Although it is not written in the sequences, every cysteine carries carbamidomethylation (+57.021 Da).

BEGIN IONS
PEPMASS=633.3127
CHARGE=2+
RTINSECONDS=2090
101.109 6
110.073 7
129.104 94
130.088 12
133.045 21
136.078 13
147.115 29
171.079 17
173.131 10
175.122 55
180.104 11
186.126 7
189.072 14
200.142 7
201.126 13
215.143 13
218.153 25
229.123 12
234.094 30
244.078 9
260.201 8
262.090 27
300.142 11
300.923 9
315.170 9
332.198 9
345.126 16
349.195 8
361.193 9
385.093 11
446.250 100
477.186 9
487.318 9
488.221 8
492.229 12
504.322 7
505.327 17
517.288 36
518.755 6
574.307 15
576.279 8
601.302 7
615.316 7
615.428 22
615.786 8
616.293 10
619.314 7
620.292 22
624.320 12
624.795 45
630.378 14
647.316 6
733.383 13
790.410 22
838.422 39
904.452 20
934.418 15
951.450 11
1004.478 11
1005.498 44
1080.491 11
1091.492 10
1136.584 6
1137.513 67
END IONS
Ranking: {"KGEW(diox)IQMADR": "fairly confident"}
Modifications: dioxidation on W4
Monoisotopic mass: 1264.5870 Da
Share of listed intensity explained: 23%
Bond coverage: 6 of 9
Source protein: DEAD-box ATP-dependent RNA helicase CshB (cshB, A0A1D2K914)
Residues the ladder does not order: W4-I5, M7-D9
Peak annotations: 1137.513 [y9], 175.122 [y1], 624.795 [precursor-NH3²⁺], 620.292 [y5], 934.418 [y7-NH3], 492.229 [y4], 1080.491 [y8], 951.450 [y7], 1091.492 [b9], 315.170 [b3], 186.126 [b2], 101.109 [a1]

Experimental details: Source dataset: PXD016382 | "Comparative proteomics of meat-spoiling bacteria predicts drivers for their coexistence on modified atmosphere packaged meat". Experimental condition: material: bacterial cells; medium: meat simulation medium; time: exponential growth phase. The enzyme used for digestion was trypsin. The peptide ions were fragmented by HCD; the mass spectrometer was Q Exactive HF-X.